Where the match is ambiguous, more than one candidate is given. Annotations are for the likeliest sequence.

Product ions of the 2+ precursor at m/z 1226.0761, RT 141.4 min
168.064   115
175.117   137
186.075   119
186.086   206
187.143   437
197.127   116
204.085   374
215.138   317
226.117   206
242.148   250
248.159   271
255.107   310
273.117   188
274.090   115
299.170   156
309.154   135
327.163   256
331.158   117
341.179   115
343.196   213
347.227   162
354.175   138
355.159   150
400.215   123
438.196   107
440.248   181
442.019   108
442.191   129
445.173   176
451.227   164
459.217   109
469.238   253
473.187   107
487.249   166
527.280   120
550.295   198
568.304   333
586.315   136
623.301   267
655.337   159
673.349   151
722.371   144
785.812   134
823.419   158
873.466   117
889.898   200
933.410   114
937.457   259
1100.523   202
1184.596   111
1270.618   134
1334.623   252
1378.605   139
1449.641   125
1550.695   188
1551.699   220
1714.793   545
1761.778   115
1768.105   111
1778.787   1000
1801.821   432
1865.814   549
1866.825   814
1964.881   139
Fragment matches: 1778.787 = y15, 1866.825 = y16 iso1, 1865.814 = y16, 1714.793 = y15-CH4SO, 187.143 = a2, 1801.821 = y16-CH4SO, 568.304 = b6-H2O, 215.138 = b2, 255.107 = internal QGS-H2O, 248.159 = y2, 623.301 = y5, 937.457 = y8, 469.238 = b5-H2O, 1334.623 = y11, 242.148 = internal LQ, 1551.699 = y13 iso1, 343.196 = b3, 186.086 = internal QG, 1100.523 = y9, 889.898 = y15^2+, 1550.695 = y13, 273.117 = internal QGS, 445.173 = internal PMTD, 487.249 = b5, 347.227 = y3, 655.337 = b7-H2O, 823.419 = y7, 299.170 = internal LQG, 673.349 = b7, 722.371 = y6, 1964.881 = y17, 586.315 = b6, 1270.618 = y11-CH4SO, 1449.641 = y12, 400.215 = b4, 331.158 = internal GSVS, 873.466 = y8-CH4SO, 197.127 = b2-H2O, 1761.778 = y15-NH3, 933.410 = y16^2+
Hits:
* TLQGSVSPMTDSFYNTVM[Oxidation]EVTK 99%
Chemical formula: C105H167N25O38S2
Theoretical neutral mass: 2450.1345 Da
Explained intensity: 74%
Bonds covered: 16 of 21
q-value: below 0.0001
Observed mass: 2450.138 Da
Stretches of unproven order: T1-L2, P8-M9, S12-F13, M18-E19, T21-K22

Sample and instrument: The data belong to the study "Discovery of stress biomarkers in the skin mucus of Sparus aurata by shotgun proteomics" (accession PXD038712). Sample: Sparus aurata. The sample: material: skin mucus; treatment: hypoxia. Protein cleavage by trypsin. Instrument | Q Exactive.